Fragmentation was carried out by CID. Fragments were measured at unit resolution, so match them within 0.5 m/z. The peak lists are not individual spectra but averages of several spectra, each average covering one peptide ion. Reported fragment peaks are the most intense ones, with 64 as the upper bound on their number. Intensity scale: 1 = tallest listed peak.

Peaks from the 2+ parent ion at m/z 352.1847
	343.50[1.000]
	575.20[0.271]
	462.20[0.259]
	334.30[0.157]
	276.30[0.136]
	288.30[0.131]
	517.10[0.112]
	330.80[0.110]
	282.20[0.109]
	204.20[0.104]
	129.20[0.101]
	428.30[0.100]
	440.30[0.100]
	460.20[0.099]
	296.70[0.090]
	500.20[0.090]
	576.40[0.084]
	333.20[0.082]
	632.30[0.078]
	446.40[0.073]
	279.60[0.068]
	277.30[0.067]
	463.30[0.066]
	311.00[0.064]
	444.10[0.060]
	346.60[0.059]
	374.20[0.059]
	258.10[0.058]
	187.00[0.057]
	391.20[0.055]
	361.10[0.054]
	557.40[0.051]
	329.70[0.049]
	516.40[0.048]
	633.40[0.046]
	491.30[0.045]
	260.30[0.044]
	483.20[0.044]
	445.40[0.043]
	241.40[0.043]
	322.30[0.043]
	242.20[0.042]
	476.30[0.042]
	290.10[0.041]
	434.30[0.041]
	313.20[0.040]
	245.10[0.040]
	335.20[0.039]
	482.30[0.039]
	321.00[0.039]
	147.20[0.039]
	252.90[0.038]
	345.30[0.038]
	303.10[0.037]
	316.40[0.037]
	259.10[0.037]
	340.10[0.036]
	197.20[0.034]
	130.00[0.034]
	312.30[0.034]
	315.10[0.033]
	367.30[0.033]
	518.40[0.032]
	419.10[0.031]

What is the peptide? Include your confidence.
AGLADEK
Confidence: 0.99

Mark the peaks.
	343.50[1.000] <parent-H2O++>
	575.20[0.271] <y5>
	462.20[0.259] <y4>
	334.30[0.157] <none>
	276.30[0.136] <y2>
	288.30[0.131] <y5++>
	517.10[0.112] <none>
	330.80[0.110] <none>
	282.20[0.109] <none>
	204.20[0.104] <none>
	129.20[0.101] <b2 or y1-H2O>
	428.30[0.100] <b5>
	440.30[0.100] <none>
	460.20[0.099] <none>
	296.70[0.090] <none>
	500.20[0.090] <none>
	576.40[0.084] <none>
	333.20[0.082] <none>
	632.30[0.078] <y6>
	446.40[0.073] <none>
	279.60[0.068] <none>
	277.30[0.067] <none>
	463.30[0.066] <y4 13C>
	311.00[0.064] <none>
	444.10[0.060] <none>
	346.60[0.059] <none>
	374.20[0.059] <y3-NH3>
	258.10[0.058] <none>
	187.00[0.057] <none>
	391.20[0.055] <y3>
	361.10[0.054] <none>
	557.40[0.051] <none>
	329.70[0.049] <none>
	516.40[0.048] <none>
	633.40[0.046] <none>
	491.30[0.045] <none>
	260.30[0.044] <none>
	483.20[0.044] <none>
	445.40[0.043] <none>
	241.40[0.043] <none>
	322.30[0.043] <none>
	242.20[0.042] <none>
	476.30[0.042] <none>
	290.10[0.041] <none>
	434.30[0.041] <none>
	313.20[0.040] <b4>
	245.10[0.040] <none>
	335.20[0.039] <none>
	482.30[0.039] <none>
	321.00[0.039] <none>
	147.20[0.039] <y1>
	252.90[0.038] <none>
	345.30[0.038] <none>
	303.10[0.037] <none>
	316.40[0.037] <none>
	259.10[0.037] <none>
	340.10[0.036] <none>
	197.20[0.034] <none>
	130.00[0.034] <none>
	312.30[0.034] <none>
	315.10[0.033] <none>
	367.30[0.033] <none>
	518.40[0.032] <none>
	419.10[0.031] <none>

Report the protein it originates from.
Adenine permease AdeP (adeP, P31466), residues 279 to 285.

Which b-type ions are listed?
b4 and b5.